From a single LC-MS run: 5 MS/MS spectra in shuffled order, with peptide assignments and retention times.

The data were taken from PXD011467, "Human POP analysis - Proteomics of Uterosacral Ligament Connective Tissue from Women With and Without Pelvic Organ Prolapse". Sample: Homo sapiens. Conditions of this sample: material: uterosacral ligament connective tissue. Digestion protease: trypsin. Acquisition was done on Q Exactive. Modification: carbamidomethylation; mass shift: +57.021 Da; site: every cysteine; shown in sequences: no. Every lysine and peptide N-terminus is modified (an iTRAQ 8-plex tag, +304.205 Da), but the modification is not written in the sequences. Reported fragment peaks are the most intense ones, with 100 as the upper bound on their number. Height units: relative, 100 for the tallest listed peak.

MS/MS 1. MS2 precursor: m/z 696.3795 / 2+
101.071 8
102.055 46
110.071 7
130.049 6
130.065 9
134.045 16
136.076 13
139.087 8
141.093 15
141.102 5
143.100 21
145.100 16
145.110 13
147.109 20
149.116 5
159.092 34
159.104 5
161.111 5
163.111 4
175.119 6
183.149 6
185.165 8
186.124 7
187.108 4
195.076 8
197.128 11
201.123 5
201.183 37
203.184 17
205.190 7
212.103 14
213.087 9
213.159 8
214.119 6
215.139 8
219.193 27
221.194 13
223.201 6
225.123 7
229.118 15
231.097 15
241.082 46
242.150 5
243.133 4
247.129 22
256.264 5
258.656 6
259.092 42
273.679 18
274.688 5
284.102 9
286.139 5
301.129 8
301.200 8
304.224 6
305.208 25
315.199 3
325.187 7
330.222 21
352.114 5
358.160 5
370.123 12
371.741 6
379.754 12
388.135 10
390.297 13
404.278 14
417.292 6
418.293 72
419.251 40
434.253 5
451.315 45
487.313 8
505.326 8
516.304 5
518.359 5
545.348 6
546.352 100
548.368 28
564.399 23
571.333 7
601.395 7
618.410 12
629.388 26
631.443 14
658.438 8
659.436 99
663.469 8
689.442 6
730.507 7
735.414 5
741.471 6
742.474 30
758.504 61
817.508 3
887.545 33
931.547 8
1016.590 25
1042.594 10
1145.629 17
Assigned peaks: y1 = 134.045, y2 = 247.129, b1 = 418.293, b2 = 546.352, b3 = 659.436, b4 = 758.504, b5 = 887.545, b6 = 1016.590, b7 = 1145.629, y2-H2O = 229.118, y3-H2O = 358.160, b4-NH3 = 741.471, a1 = 390.297, a2 = 518.359, a3 = 631.443, a4 = 730.507, int(EEE-H2O) = 370.123, int(EEE) = 388.135, imm. Q = 101.071, imm. E = 102.055, whole tag = 305.208
Sequence: IQLVEEELD
Match probability: 99%
Also possible: none found
tR = 79.3 min

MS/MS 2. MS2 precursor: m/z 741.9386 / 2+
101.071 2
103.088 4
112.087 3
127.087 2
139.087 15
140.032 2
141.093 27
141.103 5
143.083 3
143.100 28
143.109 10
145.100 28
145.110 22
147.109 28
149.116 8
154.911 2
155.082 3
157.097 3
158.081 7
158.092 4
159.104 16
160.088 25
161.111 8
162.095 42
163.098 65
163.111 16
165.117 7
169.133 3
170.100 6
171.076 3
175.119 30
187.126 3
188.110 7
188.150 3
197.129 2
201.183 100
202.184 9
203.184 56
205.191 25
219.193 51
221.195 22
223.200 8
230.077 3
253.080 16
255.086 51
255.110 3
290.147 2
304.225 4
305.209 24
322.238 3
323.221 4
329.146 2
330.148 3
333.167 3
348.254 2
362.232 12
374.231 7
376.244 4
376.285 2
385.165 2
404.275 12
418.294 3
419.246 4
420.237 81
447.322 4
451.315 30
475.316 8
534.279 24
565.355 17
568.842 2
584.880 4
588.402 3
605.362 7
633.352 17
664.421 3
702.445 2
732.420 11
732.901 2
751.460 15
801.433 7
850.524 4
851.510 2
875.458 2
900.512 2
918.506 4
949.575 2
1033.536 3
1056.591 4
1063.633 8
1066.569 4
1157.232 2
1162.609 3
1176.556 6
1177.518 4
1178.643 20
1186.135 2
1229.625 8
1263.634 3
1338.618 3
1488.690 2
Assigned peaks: y1 = 451.315, y2 = 565.355, y3 = 664.421, y4 = 751.460, y5 = 850.524, y6 = 949.575, y7 = 1063.633, b1 = 420.237, b2 = 534.279, b3 = 633.352, b4 = 732.420, b6 = 918.506, b5-H2O = 801.433, b6-H2O = 900.512, a3 = 605.362, whole tag = 305.209
Sequence: N(+0.98)NVVSVNK
Match probability: 99%
Also possible: none found
tR = 25.3 min

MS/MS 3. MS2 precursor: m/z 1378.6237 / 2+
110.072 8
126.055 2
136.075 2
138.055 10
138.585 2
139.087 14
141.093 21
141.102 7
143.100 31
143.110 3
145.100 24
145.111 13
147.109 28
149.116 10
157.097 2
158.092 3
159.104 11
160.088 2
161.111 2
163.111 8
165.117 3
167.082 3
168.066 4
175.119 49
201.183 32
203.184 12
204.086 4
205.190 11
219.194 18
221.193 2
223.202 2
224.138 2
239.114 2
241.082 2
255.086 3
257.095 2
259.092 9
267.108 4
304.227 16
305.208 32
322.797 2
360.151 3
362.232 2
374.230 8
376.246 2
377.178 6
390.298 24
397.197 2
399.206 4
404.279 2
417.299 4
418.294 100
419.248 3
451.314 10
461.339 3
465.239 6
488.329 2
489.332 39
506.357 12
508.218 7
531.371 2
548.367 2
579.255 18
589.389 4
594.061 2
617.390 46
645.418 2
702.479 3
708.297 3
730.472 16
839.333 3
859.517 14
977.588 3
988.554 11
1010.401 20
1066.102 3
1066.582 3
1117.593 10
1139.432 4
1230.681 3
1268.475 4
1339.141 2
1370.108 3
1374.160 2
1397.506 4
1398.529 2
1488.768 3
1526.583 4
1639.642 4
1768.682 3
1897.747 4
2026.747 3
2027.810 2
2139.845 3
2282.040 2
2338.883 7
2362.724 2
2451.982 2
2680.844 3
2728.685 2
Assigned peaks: y1 = 175.119, y3 = 377.178, y4 = 508.218, y5 = 579.255, y6 = 708.297, y7 = 839.333, y9 = 1010.401, y10 = 1139.432, y11 = 1268.475, y12 = 1397.506, y13 = 1526.583, y14 = 1639.642, y15 = 1768.682, y16 = 1897.747, y17 = 2026.747, y18 = 2139.845, b1 = 418.294, b2 = 489.332, b3 = 617.390, b4 = 730.472, b5 = 859.517, b6 = 988.554, b7 = 1117.593, b8 = 1230.681, b10 = 1488.768, y1-NH3 = 158.092, y3-NH3 = 360.151, a1 = 390.298, a2 = 461.339, a3 = 589.389, a4 = 702.479, precursor-NH3(2+) = 1370.108, int(EE-H2O) = 241.082, int(EE) = 259.092, whole tag = 305.208
Sequence: IAQLEEELEEEQ(+0.98)GNMEAMSDR
Match probability: 95%
Also possible: none found
tR = 84.8 min

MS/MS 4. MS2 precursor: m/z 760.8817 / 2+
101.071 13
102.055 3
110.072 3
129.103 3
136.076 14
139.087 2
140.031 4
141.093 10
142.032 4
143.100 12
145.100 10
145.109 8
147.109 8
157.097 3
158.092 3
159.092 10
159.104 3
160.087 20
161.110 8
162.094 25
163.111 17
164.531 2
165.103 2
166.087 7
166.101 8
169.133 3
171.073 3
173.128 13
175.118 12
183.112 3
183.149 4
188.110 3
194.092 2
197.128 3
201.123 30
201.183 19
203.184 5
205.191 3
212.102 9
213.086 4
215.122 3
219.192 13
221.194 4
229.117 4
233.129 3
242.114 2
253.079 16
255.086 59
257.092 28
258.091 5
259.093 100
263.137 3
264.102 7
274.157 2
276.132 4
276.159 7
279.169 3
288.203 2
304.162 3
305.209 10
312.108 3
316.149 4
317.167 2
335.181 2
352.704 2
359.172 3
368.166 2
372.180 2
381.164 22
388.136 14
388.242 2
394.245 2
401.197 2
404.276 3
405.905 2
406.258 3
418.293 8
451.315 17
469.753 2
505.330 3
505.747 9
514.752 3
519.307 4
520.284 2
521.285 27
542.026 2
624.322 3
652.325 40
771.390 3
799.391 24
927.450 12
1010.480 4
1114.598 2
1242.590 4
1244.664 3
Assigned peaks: y1 = 166.087, y2 = 279.169, b1 = 406.258, b2 = 521.285, b3 = 652.325, b4 = 799.391, b5 = 927.450, b8 = 1242.590, b6-H2O = 1010.480, imm. Q = 101.071, whole tag = 305.209
Sequence: TDMFQTVDLF
Match probability: 99%
Also possible: none found
tR = 94.6 min

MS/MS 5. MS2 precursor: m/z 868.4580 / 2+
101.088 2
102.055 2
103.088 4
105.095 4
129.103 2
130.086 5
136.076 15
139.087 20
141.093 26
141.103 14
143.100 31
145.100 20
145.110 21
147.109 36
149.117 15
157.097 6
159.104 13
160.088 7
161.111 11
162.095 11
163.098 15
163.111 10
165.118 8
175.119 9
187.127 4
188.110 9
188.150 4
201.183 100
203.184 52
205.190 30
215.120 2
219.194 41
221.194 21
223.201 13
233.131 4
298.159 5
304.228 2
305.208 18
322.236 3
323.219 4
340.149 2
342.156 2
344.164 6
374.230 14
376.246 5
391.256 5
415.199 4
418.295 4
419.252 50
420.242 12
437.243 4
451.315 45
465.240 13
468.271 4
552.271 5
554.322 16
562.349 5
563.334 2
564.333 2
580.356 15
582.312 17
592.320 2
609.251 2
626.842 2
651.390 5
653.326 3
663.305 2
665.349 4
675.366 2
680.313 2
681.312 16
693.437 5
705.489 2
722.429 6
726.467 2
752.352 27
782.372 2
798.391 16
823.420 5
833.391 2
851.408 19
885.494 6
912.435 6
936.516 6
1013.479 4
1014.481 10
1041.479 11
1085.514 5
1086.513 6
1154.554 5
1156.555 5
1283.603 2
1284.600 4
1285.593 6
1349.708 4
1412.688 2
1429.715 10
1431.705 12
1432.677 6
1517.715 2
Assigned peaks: y1 = 451.315, y2 = 580.356, y3 = 651.390, y4 = 722.429, y5 = 885.494, b1 = 465.240, b2 = 552.271, b3 = 681.312, b4 = 752.352, b5 = 851.408, b6 = 1014.481, b7 = 1085.514, b8 = 1156.555, b9 = 1285.593, y2-H2O = 562.349, y2-NH3 = 563.334, b3-H2O = 663.305, a1 = 437.243, a5 = 823.420, imm. E = 102.055, imm. Y = 136.076, whole tag = 305.208, b7+i = 1086.513
Sequence: CSQ(+0.98)AVYAAEK
Match probability: 99%
Also possible: none found
tR = 28.1 min